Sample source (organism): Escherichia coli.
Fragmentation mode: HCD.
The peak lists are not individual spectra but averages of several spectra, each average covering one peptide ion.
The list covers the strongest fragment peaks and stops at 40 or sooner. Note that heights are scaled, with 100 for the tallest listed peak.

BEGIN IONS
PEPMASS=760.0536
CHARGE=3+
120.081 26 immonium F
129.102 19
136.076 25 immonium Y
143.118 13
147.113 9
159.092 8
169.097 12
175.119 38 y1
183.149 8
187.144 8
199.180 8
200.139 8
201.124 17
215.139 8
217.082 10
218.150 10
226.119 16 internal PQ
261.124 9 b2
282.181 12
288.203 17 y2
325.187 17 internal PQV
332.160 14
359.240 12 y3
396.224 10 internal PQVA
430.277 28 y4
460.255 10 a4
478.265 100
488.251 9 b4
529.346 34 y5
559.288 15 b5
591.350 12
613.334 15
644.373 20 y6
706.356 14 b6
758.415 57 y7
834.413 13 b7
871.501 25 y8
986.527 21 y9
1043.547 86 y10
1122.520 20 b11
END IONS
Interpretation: YPQVAFQSSGGIGDINDVAALR (confidence 0.99)
Modified residues: none
Calculated monoisotopic mass: 2277.1390 Da
Intensity explained: 64%
Backbone bonds with an ion: 16 of 21
Residues the ladder does not order: Y1-P2, Q3-V4, S8-G11